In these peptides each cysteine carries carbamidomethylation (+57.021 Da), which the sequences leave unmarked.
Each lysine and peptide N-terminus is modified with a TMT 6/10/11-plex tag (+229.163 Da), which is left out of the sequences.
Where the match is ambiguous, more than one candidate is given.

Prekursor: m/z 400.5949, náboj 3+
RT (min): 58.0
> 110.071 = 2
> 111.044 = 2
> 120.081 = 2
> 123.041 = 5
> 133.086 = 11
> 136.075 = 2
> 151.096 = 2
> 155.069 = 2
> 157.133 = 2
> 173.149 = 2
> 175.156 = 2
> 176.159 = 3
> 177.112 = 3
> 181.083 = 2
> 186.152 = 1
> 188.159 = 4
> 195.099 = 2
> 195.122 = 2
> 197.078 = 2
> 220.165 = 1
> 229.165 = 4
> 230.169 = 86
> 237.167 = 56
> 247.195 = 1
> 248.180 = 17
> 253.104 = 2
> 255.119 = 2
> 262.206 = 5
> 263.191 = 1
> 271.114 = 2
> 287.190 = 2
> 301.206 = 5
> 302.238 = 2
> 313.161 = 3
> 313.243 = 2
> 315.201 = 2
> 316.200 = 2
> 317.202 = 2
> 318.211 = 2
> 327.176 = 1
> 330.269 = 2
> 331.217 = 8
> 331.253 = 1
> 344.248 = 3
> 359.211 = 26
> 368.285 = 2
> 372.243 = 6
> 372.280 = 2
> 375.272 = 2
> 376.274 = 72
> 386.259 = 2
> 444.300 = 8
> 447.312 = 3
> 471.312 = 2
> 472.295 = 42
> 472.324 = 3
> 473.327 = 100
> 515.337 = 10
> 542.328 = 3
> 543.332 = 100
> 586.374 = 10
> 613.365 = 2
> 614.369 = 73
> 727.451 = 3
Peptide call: ELAALPK (confidence 0.95)
Calculated mass: 1198.7691 Da | Explained intensity: 81% | Cleavages seen: 6 of 6 | Precursor neutral mass: 1198.763 Da
Matched peaks:
  230.169 intact tag
  237.167 y2^2
  331.217 a1
  359.211 b1
  376.274 y1
  444.300 a2
  472.295 b2
  473.327 y2
  515.337 a3
  543.332 b3
  586.374 a4
  614.369 b4
  727.451 b5

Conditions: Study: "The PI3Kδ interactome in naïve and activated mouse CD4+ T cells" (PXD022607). The sample was prepared from Mus musculus. The sample: material: CD4+ T cell blasts; extract: streptavidin affinity purification; mixed: p110δ-AviTag vs control pull-down, unstimulated vs TCR-stimulated. The enzyme used for digestion was trypsin. Measured on Q Exactive Plus (HCD).